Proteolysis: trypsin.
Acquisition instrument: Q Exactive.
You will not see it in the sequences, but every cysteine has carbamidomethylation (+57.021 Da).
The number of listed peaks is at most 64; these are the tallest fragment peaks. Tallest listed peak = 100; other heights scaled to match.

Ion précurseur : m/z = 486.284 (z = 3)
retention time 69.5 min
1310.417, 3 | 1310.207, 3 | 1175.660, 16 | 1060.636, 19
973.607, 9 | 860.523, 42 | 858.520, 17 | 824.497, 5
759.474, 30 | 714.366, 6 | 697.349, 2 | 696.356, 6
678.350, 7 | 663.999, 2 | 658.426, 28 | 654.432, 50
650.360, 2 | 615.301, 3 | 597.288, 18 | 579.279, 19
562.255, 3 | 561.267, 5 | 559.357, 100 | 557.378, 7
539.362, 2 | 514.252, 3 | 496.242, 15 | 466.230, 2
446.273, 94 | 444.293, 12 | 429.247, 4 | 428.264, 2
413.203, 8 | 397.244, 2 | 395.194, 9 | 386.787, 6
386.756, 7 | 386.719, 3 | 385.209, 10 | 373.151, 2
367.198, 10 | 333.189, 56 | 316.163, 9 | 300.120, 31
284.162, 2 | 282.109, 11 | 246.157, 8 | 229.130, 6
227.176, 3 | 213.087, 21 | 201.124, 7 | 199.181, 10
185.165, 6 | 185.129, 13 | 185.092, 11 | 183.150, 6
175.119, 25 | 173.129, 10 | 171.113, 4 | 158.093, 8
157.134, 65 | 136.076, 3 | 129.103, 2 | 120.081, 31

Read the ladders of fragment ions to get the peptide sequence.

For the precursor at m/z 486.284 in charge state 3+, the neutral mass is 1455.830 Da.

y ladder as read from the C-terminus, with water plus a proton (19.018) as the base:
y1 175.119: +156.101 = R
y2 246.157: +71.038 = A
y3 333.189: +87.032 = S
y4 446.273: +113.084 = L/I
y5 559.357: +113.084 = L/I
y6 658.426: +99.069 = V
y7 759.474: +101.048 = T
y8 860.523: +101.049 = T
y9 973.607: +113.084 = L/I
y10 1060.636: +87.029 = S
y11 1175.660: +115.024 = D
Step from the final y ion to the whole peptide (MH+): 281.18 = unidentified residues

Partial sequence: [281.18]DSLTTVLLSAR. Leu and Ile weigh the same, so both are written L.

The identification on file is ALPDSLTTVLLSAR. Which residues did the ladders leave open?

ALP accounts for the 281.18 gap (calc. 281.174).
Whole peptide: calculated 1455.830 Da, measured 1455.830.

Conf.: secure
Assignments: 559.357 [y5]; 446.273 [y4]; 157.134 [a2]; 333.189 [y3]; 860.523 [y8]; 300.120 [int(PDS)]; 759.474 [y7]; 658.426 [y6]; 175.119 [y1]; 213.087 [int(PD)]; 1060.636 [y10]; 1175.660 [y11]; 185.129 [b2]; 185.092 [int(PD-CO)]; 282.109 [int(PDS-H2O)]; 199.181 [int(LL-CO)]; 173.129 [int(SL-CO)]; 973.607 [y9]; 316.163 [y3-NH3]; 413.203 [int(LPDS)]; 158.093 [y1-NH3]; 246.157 [y2]; 201.124 [int(SL)]; 229.130 [y2-NH3]; 429.247 [y4-NH3]; 514.252 [int(PDSLT)]; 227.176 [int(LL)]; 615.301 [int(PDSLTT)]; 466.230 [b5-H2O]; 428.264 [y4-H2O]